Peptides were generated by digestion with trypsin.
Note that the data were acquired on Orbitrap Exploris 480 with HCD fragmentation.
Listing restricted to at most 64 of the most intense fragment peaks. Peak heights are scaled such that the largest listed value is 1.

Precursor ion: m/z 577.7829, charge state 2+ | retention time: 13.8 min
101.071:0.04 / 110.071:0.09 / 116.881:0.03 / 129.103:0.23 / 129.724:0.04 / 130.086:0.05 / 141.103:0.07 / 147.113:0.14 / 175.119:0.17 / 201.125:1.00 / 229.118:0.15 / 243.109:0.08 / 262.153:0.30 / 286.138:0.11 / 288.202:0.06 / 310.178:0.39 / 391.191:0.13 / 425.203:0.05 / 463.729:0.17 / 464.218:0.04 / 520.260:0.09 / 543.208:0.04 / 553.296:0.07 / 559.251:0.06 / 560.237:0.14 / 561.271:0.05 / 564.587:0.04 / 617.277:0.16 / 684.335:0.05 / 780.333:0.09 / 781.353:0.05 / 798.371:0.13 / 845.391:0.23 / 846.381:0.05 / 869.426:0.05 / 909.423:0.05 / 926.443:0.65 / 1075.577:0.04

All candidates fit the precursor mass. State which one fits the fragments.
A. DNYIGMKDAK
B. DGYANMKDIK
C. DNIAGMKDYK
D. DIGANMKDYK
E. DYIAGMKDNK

The answer is D, DIGANMKDYK. The matched b and y ions number 2 for A, 3 for B, 7 for C, 13 for D and 2 for E.

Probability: 99%
Peak labels: 129.103 -> y1-H2O, 130.086 -> y1-NH3, 147.113 -> y1, 201.125 -> a2, 229.118 -> b2, 243.109 -> internal GAN, 286.138 -> b3, 310.178 -> y2, 425.203 -> y3, 463.729 -> y8++, 520.260 -> y9++, 553.296 -> y4, 684.335 -> y5, 781.353 -> y6-NH3, 798.371 -> y6, 845.391 -> b8, 869.426 -> y7, 909.423 -> y8-NH3, 926.443 -> y8